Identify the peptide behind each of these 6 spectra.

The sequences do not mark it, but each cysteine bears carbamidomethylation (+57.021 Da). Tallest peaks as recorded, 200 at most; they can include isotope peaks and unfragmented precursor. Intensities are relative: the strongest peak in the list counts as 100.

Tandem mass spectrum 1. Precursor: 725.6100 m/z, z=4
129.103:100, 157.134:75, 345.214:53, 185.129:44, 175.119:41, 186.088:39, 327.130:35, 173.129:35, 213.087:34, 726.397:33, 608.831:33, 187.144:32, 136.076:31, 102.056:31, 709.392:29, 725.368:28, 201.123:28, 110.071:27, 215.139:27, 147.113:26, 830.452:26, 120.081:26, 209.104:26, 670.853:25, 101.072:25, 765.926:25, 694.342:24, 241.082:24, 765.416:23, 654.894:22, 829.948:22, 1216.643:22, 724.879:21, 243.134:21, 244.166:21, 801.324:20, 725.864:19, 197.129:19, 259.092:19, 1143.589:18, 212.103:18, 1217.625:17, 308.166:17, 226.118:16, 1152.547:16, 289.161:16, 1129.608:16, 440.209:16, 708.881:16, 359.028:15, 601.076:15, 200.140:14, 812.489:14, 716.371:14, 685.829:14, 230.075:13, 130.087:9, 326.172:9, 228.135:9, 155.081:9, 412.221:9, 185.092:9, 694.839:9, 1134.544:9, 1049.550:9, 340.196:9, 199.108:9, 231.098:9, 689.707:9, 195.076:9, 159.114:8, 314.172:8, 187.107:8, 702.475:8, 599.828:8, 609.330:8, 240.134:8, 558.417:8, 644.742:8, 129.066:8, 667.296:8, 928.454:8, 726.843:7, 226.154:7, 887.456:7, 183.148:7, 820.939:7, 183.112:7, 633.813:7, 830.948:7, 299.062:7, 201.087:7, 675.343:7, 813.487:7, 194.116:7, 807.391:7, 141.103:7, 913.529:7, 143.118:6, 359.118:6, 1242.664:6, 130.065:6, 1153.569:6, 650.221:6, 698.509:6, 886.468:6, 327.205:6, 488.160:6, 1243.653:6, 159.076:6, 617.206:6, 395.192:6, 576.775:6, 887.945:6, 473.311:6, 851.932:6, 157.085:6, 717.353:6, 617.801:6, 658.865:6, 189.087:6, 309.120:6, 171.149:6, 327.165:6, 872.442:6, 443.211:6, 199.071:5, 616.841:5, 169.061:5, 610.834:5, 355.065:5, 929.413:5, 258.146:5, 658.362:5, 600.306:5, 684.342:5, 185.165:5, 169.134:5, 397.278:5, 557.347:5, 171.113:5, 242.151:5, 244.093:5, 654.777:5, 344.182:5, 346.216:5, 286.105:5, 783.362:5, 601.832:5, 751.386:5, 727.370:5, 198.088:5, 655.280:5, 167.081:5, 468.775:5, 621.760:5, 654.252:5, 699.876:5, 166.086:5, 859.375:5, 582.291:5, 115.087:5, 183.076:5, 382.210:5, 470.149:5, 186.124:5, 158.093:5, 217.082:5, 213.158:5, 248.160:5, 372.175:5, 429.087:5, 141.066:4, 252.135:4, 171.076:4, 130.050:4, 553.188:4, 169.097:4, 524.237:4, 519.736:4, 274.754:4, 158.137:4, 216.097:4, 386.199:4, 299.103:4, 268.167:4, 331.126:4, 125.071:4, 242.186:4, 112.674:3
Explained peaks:
* 147.11 = y1 +K
* 248.16 = y2 +T
* 345.21 = y3 +P
* 473.31 = y4 +K
* 812.49 = y7 +PNK
* 913.53 = y8 +T
* 1129.61 = y10 +TD
* 1216.64 = y11 +S
* 608.83 = y11^2+
* 658.36 = y12^2+ +V
* 708.88 = y13^2+ +T
* 765.42 = y14^2+ +L
* 829.95 = y15^2+ +E
* 1049.55 = y19^2+
* 185.13 = b2 +AI
* 314.17 = b3 +E
* 443.21 = b4 +E
* 801.32 = b8
* 129.10 = y1-H2O
* 130.09 = y1-NH3
* 327.21 = y3-H2O
* 599.83 = y11-H2O^2+
* 600.31 = y11-NH3^2+
* 699.88 = y13-H2O^2+
* 820.94 = y15-H2O^2+
* 157.13 = a2
* 230.08 = internal-GGD
* 244.09 = internal-EGG
* 326.17 = internal-ELT-H2O
* 327.13 = internal-PDN
* 340.20 = internal-PNK
* 344.18 = internal-ELT
* 359.12 = internal-EGGD
* 372.18 = internal-IEE
* 440.21 = internal-PDNI
* 102.06 = Imm-E
* 158.14 = a2 isotope
* 346.22 = y3 isotope
* 609.33 = y11^2+ isotope
* 658.87 = y12^2+ isotope
* 813.49 = y7 isotope
* 830.45 = y15^2+ isotope
* 830.95 = y15^2+ 2nd isotope
Possible sequences: {"AIEEEGGDPDNIELTVSTDTPNKKPTK at M+1": "85%"}
PTMs: none
Residues whose order the peaks leave open: A1-I2, E5-D8, P9-I12, T18-D19, P21-K23

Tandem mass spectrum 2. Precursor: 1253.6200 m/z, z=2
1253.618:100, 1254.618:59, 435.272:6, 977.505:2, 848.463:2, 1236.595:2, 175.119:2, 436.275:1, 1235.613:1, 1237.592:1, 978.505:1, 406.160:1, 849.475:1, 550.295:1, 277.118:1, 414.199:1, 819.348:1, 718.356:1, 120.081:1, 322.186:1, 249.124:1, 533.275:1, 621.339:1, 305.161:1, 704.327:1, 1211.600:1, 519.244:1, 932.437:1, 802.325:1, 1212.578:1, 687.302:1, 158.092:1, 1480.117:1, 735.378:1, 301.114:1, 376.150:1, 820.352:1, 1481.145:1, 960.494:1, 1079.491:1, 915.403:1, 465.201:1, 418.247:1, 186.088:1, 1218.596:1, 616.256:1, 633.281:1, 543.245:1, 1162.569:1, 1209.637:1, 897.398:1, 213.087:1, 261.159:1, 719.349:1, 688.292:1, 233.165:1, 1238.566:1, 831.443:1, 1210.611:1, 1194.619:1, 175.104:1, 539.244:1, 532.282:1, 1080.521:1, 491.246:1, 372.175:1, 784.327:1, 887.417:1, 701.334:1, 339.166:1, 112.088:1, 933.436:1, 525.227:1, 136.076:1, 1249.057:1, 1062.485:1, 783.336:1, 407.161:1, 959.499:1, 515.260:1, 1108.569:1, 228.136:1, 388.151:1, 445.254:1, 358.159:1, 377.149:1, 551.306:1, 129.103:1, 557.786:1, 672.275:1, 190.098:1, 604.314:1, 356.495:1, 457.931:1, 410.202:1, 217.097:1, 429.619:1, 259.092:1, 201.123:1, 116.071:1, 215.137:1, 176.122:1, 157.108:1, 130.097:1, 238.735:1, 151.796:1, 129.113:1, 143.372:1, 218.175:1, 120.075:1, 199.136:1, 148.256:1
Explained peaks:
* 175.12 = y1 +R
* 322.19 = y2 +F
* 435.27 = y3 +L
* 550.30 = y4 +D
* 621.34 = y5 +A
* 735.38 = y6 +N
* 848.46 = y7 +L
* 977.51 = y8 +E
* 157.11 = y1-H2O
* 158.09 = y1-NH3
* 305.16 = y2-NH3
* 418.25 = y3-NH3
* 532.28 = y4-H2O
* 533.28 = y4-NH3
* 604.31 = y5-NH3
* 718.36 = y6-NH3
* 831.44 = y7-NH3
* 959.50 = y8-H2O
* 1235.61 = b10-H2O
* 1236.60 = b10-NH3
* 277.12 = a2
* 1253.62 = prec^2+
* 186.09 = internal-NA
* 201.12 = internal-SI
* 215.14 = internal-IT
* 228.14 = internal-LN
* 233.17 = internal-LF-CO
* 259.09 = internal-EE
* 261.16 = internal-LF
* 301.11 = internal-NAD
* 372.18 = internal-EEL
* 388.15 = internal-FEE-H2O
* 406.16 = internal-FEE
* 414.20 = internal-LNAD
* 519.24 = internal-FEEL
* 112.09 = Imm-R-NH3
* 120.08 = Imm-F
* 129.11 = Imm-R
* 136.08 = Imm-Y
* 176.12 = y1 isotope
* 407.16 = internal-FEE isotope
* 436.28 = y3 isotope
* 978.51 = y8 isotope
* 1237.59 = b10-NH3 isotope
Possible sequences: {"(+42.01)-DFYTSITRARFEELNADLFR": "90%"}
PTMs: acetylation on the N-terminus
Residues whose order the peaks leave open: D1-E12

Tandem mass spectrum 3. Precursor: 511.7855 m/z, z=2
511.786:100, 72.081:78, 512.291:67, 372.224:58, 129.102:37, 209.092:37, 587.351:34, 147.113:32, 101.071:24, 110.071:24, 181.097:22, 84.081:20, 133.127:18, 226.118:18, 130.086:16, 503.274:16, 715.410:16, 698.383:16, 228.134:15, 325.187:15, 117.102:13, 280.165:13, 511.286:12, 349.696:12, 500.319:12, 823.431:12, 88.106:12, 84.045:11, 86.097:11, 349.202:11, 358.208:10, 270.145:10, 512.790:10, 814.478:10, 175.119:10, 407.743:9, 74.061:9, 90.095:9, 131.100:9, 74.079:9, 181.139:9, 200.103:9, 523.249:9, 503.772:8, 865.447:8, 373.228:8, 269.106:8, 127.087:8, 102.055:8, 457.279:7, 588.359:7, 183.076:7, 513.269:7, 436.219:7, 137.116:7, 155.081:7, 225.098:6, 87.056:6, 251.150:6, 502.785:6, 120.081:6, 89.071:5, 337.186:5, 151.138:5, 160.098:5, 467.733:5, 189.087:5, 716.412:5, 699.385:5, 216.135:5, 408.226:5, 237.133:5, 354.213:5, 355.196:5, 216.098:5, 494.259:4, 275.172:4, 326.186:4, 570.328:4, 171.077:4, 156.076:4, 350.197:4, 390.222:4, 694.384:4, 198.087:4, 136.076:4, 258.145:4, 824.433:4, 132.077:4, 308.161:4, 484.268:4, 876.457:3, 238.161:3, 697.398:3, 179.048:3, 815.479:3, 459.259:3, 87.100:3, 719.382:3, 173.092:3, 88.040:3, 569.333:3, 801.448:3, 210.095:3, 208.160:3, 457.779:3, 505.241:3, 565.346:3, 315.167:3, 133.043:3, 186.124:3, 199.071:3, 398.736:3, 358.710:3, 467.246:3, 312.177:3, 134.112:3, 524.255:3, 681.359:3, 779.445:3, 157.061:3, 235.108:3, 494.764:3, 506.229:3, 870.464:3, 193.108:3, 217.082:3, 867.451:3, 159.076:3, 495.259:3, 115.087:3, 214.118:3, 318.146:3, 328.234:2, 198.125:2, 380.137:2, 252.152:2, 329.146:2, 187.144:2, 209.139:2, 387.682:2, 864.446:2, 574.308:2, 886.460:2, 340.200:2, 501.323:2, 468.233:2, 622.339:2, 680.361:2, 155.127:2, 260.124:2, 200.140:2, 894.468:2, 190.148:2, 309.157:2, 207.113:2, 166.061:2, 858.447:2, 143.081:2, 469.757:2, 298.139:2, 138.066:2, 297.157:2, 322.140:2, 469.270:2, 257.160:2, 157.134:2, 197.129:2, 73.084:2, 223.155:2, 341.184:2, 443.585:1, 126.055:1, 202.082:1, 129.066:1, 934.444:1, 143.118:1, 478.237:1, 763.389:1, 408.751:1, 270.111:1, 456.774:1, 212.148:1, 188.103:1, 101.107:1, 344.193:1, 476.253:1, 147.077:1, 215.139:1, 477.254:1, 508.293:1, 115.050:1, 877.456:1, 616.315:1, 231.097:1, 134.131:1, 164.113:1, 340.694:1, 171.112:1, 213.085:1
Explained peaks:
* 147.11 = y1 +K
* 275.17 = y2 +Q
* 372.22 = y3 +P
* 500.32 = y4 +K
* 587.35 = y5 +S
* 715.41 = y6 +Q
* 358.21 = y6^2+
* 814.48 = y7 +V
* 407.74 = y7^2+
* 209.09 = b2 +(-17.03)-QP
* 308.16 = b3 +V
* 436.22 = b4 +Q
* 523.25 = b5 +S
* 876.46 = b8 +KPQ
* 129.10 = y1-H2O
* 130.09 = y1-NH3
* 257.16 = y2-H2O
* 258.15 = y2-NH3
* 354.21 = y3-H2O
* 355.20 = y3-NH3
* 570.33 = y5-NH3
* 697.40 = y6-H2O
* 698.38 = y6-NH3
* 349.20 = y6-H2O^2+
* 349.70 = y6-NH3^2+
* 398.74 = y7-H2O^2+
* 505.24 = b5-H2O
* 506.23 = b5-NH3
* 858.45 = b8-H2O
* 84.05 = a1
* 181.10 = a2
* 280.17 = a3
* 408.23 = a4
* 495.26 = a5
* 503.27 = prec-NH3^2+
* 511.79 = prec^2+
* 188.10 = internal-QS-CO
* 197.13 = internal-PV
* 198.09 = internal-QS-H2O
* 198.13 = internal-PQ-CO
* 200.14 = internal-VQ-CO
* 216.10 = internal-QS
* 216.14 = internal-SK
* 226.12 = internal-PQ
* 228.13 = internal-VQ
* 297.16 = internal-VQS-H2O
* 315.17 = internal-VQS
* 325.19 = internal-PVQ
* 344.19 = internal-QSK
* 72.08 = Imm-V
* 84.08 = Imm-K-NH3
* 101.07 = Imm-Q
* 101.11 = Imm-K
* 73.08 = Imm-V isotope
* 210.10 = b2 isotope
* 350.20 = y6-NH3^2+ isotope
* 358.71 = y6^2+ isotope
* 373.23 = y3 isotope
* 501.32 = y4 isotope
* 503.77 = prec-NH3^2+ isotope
* 512.29 = prec^2+ isotope
* 512.79 = prec^2+ 2nd isotope
* 524.26 = b5 isotope
* 588.36 = y5 isotope
* 699.39 = y6-NH3 isotope
* 716.41 = y6 isotope
* 815.48 = y7 isotope
* 877.46 = b8 isotope
Possible sequences: {"(-17.03)-QPVQSKPQK": "99%"}
PTMs: cyclisation to pyroglutamate on the N-terminus
Residues whose order the peaks leave open: Q1-P2

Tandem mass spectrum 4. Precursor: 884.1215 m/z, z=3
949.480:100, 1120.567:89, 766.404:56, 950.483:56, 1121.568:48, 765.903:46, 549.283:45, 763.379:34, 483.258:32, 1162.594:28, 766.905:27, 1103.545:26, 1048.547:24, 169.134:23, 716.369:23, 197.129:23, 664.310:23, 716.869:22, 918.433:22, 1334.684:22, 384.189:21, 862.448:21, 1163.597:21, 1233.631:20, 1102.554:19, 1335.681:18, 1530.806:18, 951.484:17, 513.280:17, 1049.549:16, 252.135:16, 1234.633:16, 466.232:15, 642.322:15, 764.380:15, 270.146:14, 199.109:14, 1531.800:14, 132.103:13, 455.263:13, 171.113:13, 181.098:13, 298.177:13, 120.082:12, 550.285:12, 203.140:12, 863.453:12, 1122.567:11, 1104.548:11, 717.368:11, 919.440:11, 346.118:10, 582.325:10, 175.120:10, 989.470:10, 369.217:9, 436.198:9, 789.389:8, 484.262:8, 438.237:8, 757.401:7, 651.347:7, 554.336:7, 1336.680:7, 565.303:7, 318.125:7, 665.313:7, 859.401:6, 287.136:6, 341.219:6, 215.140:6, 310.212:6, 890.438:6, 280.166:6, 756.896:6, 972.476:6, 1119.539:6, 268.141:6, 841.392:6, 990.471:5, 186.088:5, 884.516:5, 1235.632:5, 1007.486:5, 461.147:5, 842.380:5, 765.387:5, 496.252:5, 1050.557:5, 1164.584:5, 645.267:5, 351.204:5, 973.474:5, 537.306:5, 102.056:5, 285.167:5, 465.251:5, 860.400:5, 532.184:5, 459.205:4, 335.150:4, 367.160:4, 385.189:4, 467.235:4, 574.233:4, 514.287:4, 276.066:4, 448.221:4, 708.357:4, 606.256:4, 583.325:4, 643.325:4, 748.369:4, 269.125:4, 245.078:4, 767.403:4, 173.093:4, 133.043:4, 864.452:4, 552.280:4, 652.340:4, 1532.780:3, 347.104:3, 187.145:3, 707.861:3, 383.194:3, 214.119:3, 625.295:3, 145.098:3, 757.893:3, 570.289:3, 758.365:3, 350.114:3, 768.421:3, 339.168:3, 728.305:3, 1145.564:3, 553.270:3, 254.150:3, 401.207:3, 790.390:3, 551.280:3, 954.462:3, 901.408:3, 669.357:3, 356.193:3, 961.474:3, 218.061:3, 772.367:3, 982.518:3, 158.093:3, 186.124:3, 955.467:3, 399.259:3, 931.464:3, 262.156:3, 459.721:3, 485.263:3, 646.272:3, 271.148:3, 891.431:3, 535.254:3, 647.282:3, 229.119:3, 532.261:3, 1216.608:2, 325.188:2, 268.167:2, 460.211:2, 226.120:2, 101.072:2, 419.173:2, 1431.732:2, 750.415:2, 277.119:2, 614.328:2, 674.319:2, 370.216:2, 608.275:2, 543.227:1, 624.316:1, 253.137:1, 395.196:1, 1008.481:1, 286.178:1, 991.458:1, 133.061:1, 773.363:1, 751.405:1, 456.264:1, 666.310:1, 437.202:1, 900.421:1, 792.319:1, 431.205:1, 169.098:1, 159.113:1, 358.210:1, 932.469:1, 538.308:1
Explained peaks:
* 175.12 = y1 +R
* 335.15 = y2 +C
* 436.20 = y3 +T
* 549.28 = y4 +L
* 664.31 = y5 +D
* 763.38 = y6 +V
* 862.45 = y7 +V
* 949.48 = y8 +S
* 1048.55 = y9 +V
* 1162.59 = y10 +N
* 1233.63 = y11 +A
* 1334.68 = y12 +T
* 1431.73 = y13 +P
* 716.37 = y13^2+
* 1530.81 = y14 +V
* 765.90 = y14^2+
* 1120.57 = b10
* 158.09 = y1-NH3
* 318.13 = y2-NH3
* 419.17 = y3-NH3
* 532.26 = y4-NH3
* 931.46 = y8-H2O
* 1145.56 = y10-NH3
* 1216.61 = y11-NH3
* 707.86 = y13-NH3^2+
* 756.90 = y14-H2O^2+
* 1102.55 = b10-H2O
* 145.10 = internal-TA-CO
* 169.13 = internal-VP-CO
* 171.11 = internal-PT-CO
* 173.09 = internal-TA
* 181.10 = internal-PT-H2O
* 186.09 = internal-AN
* 186.12 = internal-GK
* 187.15 = internal-LT-CO
* 197.13 = internal-VP
* 199.11 = internal-PT
* 214.12 = internal-NV
* 215.14 = internal-LT
* 229.12 = internal-DL
* 252.14 = internal-PTA-H2O
* 268.17 = internal-VSV-H2O
* 269.13 = internal-TAN-H2O
* 270.15 = internal-PTA
* 280.17 = internal-VPT-H2O
* 286.18 = internal-VSV
* 287.14 = internal-TAN
* 298.18 = internal-VPT
* 369.22 = internal-VPTA
* 384.19 = internal-PTAN
* 401.21 = internal-SVVD
* 483.26 = internal-PTANV
* 570.29 = internal-PTANVS
* 120.08 = Imm-F
* 133.04 = Imm-C(cam)
* 253.14 = internal-PTA-H2O isotope
* 271.15 = internal-PTA isotope
* 370.22 = internal-VPTA isotope
* 385.19 = internal-PTAN isotope
* 437.20 = y3 isotope
* 484.26 = internal-PTANV isotope
* 485.26 = internal-PTANV 2nd isotope
* 550.29 = y4 isotope
* 665.31 = y5 isotope
* 708.36 = y13-NH3^2+ isotope
* 716.87 = y13^2+ isotope
* 717.37 = y13^2+ 2nd isotope
* 757.40 = y14-H2O^2+ isotope
* 764.38 = y6 isotope
* 765.39 = y6 2nd isotope
* 766.40 = y14^2+ isotope
* 766.91 = y14^2+ 2nd isotope
* 767.40 = y14^2+ 3rd isotope
* 863.45 = y7 isotope
* 864.45 = y7 2nd isotope
* 932.47 = y8-H2O isotope
* 950.48 = y8 isotope
* 951.48 = y8 2nd isotope
* 1049.55 = y9 isotope
* 1050.56 = y9 2nd isotope
* 1121.57 = b10 isotope
* 1122.57 = b10 2nd isotope
* 1163.60 = y10 isotope
* 1234.63 = y11 isotope
* 1235.63 = y11 2nd isotope
* 1335.68 = y12 isotope
* 1336.68 = y12 2nd isotope
* 1531.80 = y14 isotope
Possible sequences: {"(+43.01)-N(+0.98)GKLTGMAFRVPTANVSVVDLTCR": "85%", "(+43.01)-N(+0.98)KGLTGMAFRVPTANVSVVDLTCR": "10%"}
PTMs: carbamylation on the N-terminus and deamidation on N1
Residues whose order the peaks leave open: N1-R10

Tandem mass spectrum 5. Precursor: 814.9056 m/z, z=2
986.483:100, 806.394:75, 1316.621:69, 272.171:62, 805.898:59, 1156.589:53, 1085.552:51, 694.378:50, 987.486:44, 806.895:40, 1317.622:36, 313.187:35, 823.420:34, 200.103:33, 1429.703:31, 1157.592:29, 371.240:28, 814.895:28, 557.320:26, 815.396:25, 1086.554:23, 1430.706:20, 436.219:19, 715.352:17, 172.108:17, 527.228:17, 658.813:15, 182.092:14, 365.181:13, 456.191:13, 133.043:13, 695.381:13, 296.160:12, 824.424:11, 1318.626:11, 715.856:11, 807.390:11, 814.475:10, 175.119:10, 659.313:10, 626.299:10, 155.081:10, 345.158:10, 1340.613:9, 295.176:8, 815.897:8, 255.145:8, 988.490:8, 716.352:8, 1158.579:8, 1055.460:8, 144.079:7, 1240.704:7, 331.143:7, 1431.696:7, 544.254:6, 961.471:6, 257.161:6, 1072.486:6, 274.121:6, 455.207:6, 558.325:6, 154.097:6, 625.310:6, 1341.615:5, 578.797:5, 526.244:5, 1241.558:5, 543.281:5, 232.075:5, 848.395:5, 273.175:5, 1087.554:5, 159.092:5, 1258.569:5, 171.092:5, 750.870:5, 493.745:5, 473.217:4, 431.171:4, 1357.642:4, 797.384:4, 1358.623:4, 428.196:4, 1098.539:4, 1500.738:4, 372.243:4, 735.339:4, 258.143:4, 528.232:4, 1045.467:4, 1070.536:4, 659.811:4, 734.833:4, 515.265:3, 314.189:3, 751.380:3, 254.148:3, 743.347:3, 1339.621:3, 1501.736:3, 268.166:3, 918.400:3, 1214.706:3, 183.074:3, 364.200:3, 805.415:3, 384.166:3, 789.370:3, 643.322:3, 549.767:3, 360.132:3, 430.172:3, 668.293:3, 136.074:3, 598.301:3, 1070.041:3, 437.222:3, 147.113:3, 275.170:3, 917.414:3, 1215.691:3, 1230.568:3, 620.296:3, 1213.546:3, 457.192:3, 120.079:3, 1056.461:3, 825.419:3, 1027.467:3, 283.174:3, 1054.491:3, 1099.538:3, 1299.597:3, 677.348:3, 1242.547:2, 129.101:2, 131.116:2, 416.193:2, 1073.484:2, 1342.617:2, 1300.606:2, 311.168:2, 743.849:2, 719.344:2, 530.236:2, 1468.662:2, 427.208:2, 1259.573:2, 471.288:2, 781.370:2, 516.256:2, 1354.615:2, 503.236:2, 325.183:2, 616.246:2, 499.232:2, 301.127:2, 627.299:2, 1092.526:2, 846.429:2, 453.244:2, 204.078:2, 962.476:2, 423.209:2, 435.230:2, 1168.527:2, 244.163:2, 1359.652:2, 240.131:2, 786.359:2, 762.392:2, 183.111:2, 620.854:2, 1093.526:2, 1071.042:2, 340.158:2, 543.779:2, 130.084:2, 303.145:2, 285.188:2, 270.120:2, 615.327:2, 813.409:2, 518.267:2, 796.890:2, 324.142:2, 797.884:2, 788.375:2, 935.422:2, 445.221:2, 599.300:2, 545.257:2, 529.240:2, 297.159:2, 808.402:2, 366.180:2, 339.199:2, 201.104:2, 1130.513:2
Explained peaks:
* 175.12 = y1 +R
* 272.17 = y2 +P
* 371.24 = y3 +V
* 557.32 = y4 +W
* 694.38 = y5 +H
* 823.42 = y6 +E
* 986.48 = y7 +Y
* 493.75 = y7^2+
* 1085.55 = y8 +V
* 543.28 = y8^2+
* 1156.59 = y9 +A
* 578.80 = y9^2+
* 1316.62 = y10 +C
* 658.81 = y10^2+
* 1429.70 = y11 +L
* 715.35 = y11^2+
* 1500.74 = y12 +A
* 750.87 = y12^2+
* 200.10 = b2 +QA
* 313.19 = b3 +L
* 473.22 = b4 +C
* 544.25 = b5 +A
* 643.32 = b6 +V
* 935.42 = b8 +YE
* 1072.49 = b9 +H
* 1258.57 = b10 +W
* 1357.64 = b11 +V
* 255.15 = y2-NH3
* 677.35 = y5-NH3
* 805.42 = y6-H2O
* 1299.60 = y10-NH3
* 182.09 = b2-H2O
* 183.07 = b2-NH3
* 295.18 = b3-H2O
* 296.16 = b3-NH3
* 455.21 = b4-H2O
* 456.19 = b4-NH3
* 526.24 = b5-H2O
* 527.23 = b5-NH3
* 625.31 = b6-H2O
* 626.30 = b6-NH3
* 788.38 = b7-H2O
* 917.41 = b8-H2O
* 918.40 = b8-NH3
* 1055.46 = b9-NH3
* 1339.62 = b11-H2O
* 1340.61 = b11-NH3
* 172.11 = a2
* 445.22 = a4
* 516.26 = a5
* 615.33 = a6
* 1230.57 = a10
* 805.90 = prec-H2O^2+
* 204.08 = internal-CA-CO
* 232.08 = internal-CA
* 274.12 = internal-LC
* 324.14 = internal-HW
* 331.14 = internal-CAV
* 345.16 = internal-ALC
* 416.19 = internal-ALCA
* 430.17 = internal-YEH
* 529.24 = internal-VYEH
* 133.04 = Imm-C(cam)
* 136.07 = Imm-Y
* 159.09 = Imm-W
* 273.18 = y2 isotope
* 314.19 = b3 isotope
* 372.24 = y3 isotope
* 457.19 = b4-NH3 isotope
* 528.23 = b5-NH3 isotope
* 543.78 = y8^2+ isotope
* 545.26 = b5 isotope
* 558.33 = y4 isotope
* 627.30 = b6-NH3 isotope
* 659.31 = y10^2+ isotope
* 659.81 = y10^2+ 2nd isotope
* 695.38 = y5 isotope
* 715.86 = y11^2+ isotope
* 716.35 = y11^2+ 2nd isotope
* 806.39 = prec-H2O^2+ isotope
* 806.90 = prec-H2O^2+ 2nd isotope
* 807.39 = prec-H2O^2+ 3rd isotope
* 824.42 = y6 isotope
* 987.49 = y7 isotope
* 988.49 = y7 2nd isotope
* 1056.46 = b9-NH3 isotope
* 1073.48 = b9 isotope
* 1086.55 = y8 isotope
* 1087.55 = y8 2nd isotope
* 1157.59 = y9 isotope
* 1259.57 = b10 isotope
* 1300.61 = y10-NH3 isotope
* 1317.62 = y10 isotope
* 1318.63 = y10 2nd isotope
* 1341.62 = b11-NH3 isotope
* 1342.62 = b11-NH3 2nd isotope
* 1430.71 = y11 isotope
* 1501.74 = y12 isotope
Possible sequences: {"QALCAVYEHWVPR": "99%"}
PTMs: only the fixed ones
Residues whose order the peaks leave open: none

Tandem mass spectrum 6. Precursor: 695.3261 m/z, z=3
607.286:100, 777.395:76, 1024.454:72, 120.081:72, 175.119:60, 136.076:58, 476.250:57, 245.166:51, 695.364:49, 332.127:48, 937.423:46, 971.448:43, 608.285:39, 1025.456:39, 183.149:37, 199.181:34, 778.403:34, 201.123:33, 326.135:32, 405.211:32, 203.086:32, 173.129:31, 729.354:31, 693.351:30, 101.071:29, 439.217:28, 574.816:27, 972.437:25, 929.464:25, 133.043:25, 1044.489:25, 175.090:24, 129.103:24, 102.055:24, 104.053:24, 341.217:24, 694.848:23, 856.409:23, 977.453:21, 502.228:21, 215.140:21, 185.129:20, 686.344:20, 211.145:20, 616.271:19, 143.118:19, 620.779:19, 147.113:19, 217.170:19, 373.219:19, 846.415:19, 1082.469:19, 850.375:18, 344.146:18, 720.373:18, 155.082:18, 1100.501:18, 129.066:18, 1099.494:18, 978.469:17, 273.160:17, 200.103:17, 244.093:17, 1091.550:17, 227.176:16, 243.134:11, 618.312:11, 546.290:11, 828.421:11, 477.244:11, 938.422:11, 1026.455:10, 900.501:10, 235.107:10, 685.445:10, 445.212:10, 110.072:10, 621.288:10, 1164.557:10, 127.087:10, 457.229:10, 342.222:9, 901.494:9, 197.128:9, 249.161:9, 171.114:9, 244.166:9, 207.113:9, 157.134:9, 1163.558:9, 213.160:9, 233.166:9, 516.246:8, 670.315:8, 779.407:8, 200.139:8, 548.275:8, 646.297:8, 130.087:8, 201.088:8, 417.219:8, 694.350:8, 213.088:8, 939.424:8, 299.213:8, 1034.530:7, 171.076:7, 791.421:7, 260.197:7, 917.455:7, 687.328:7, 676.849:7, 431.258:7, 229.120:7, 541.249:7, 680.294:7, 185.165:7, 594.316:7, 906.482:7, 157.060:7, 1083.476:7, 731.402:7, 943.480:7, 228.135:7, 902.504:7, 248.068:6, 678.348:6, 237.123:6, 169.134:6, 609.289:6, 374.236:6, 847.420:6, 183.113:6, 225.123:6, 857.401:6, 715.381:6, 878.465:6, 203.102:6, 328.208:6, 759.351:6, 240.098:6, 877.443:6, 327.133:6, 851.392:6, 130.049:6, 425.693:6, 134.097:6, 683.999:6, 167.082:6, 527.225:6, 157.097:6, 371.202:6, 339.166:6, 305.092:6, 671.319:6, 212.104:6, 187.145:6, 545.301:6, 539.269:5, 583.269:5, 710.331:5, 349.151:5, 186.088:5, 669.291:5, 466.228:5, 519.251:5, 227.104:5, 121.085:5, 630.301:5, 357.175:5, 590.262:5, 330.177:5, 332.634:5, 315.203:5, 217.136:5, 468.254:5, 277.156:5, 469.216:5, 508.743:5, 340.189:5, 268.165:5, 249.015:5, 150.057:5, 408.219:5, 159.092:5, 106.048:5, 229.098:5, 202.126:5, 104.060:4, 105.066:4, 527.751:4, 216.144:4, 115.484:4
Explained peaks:
* 175.12 = y1 +R
* 405.21 = y3 +TE
* 476.25 = y4 +A
* 607.29 = y5 +M
* 720.37 = y6 +I
* 777.40 = y7 +G
* 937.42 = y8 +C
* 469.22 = y8^2+
* 1024.45 = y9 +S
* 203.09 = b2 +MA
* 332.13 = b3 +E
* 445.21 = b4 +I
* 850.38 = b8
* 590.26 = b5-H2O
* 175.09 = a2
* 417.22 = a4
* 268.17 = internal-GPI
* 305.09 = internal-SCG
* 349.15 = internal-YAN
* 102.06 = Imm-E
* 104.05 = Imm-M
* 133.04 = Imm-C(cam)
* 136.08 = Imm-Y
* 608.29 = y5 isotope
* 609.29 = y5 2nd isotope
* 778.40 = y7 isotope
* 779.41 = y7 2nd isotope
* 938.42 = y8 isotope
* 939.42 = y8 2nd isotope
* 1025.46 = y9 isotope
* 1026.46 = y9 2nd isotope
Possible sequences: {"MAEIYANGPISCGIMATER": "99%"}
PTMs: only the fixed ones
Residues whose order the peaks leave open: M1-A2, Y5-G8, P9-I10, T17-E18

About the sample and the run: Taxon: Homo sapiens. Which fragmentation method? HCD.